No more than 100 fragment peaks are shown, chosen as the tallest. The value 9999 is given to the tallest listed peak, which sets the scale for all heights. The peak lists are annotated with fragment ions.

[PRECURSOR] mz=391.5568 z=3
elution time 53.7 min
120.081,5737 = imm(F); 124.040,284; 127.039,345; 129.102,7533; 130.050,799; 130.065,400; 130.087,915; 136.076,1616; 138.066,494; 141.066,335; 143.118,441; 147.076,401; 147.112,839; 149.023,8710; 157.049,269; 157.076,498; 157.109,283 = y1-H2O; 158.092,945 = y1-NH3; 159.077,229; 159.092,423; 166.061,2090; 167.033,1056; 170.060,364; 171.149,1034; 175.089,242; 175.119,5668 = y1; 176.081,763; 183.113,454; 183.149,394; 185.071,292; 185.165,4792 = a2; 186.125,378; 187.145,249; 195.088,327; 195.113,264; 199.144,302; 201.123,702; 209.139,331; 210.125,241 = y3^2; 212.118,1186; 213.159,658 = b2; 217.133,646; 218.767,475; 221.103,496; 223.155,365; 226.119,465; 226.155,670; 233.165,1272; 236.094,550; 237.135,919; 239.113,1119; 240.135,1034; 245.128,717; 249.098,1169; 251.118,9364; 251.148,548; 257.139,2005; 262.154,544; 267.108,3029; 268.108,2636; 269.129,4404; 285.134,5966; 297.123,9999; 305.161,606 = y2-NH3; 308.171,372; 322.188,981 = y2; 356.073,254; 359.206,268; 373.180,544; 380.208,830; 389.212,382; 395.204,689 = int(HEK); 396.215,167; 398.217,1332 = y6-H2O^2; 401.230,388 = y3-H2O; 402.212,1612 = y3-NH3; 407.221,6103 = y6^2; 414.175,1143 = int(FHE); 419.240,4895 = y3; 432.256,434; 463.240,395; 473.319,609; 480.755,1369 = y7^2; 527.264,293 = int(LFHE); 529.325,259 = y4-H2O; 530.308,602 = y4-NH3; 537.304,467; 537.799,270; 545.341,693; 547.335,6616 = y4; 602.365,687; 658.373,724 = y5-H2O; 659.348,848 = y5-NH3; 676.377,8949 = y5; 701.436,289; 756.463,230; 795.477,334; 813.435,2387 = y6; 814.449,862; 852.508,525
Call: VLFHEKPFR
How sure: high
Not ruled out: n/a
Mods: none
Chemical formula: C57H85N15O12
Calculated mass: 1171.6502 Da
Precursor mass error: -1.4 ppm
Cleavages seen: 7 of 8
Observed mass: 1171.649 Da

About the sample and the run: Protease for the digest: trypsin. Tandem mass spectra were obtained on Q Exactive by means of HCD fragmentation.